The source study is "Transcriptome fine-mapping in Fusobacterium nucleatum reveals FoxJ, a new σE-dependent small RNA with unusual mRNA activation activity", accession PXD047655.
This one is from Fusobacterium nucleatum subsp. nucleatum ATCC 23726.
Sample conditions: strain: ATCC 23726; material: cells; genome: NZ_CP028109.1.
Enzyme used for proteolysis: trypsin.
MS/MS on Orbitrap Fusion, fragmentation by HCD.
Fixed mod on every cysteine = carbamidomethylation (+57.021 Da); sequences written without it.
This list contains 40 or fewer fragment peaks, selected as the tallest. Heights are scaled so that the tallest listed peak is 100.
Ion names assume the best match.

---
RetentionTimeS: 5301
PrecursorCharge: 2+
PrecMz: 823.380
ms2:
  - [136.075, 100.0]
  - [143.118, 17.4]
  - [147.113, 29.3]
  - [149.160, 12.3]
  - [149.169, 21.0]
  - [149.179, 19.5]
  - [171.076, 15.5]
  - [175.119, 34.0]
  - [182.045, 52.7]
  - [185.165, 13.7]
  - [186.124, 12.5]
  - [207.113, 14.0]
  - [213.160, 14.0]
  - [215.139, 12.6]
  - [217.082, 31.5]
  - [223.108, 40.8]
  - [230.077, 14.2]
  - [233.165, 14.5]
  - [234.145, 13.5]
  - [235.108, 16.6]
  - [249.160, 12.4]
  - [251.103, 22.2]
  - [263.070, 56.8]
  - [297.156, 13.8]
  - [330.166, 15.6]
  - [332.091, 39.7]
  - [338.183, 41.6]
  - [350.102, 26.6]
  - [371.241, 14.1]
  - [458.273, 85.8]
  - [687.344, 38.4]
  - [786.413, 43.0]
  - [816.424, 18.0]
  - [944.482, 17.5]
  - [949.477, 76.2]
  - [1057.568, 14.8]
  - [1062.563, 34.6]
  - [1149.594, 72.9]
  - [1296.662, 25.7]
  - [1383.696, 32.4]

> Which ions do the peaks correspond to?
175.119 y1 +R, 371.241 y3 +PV, 458.273 y4 +S, 687.344 y6 +ND, 786.413 y7 +V, 949.477 y8 +Y, 1062.563 y9 +L, 1149.594 y10 +S, 1296.662 y11 +F, 1383.696 y12 +S, 263.070 b2 +DM(+15.99), 350.102 b3 +S, 332.091 b3-H2O, 207.113 int(SF-CO), 230.077 int(ND), 235.108 int(SF), 136.075 Imm-Y

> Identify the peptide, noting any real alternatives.
#1 DM(+15.99)SFSLYVNDSPVR (99%)

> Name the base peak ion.
m/z 136.075, ion Imm-Y, the immonium ion of tyrosine.

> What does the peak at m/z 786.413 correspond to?
Ion y7 is the peak at m/z 786.413: the last 7 residues (VNDSPVR), charge 1+.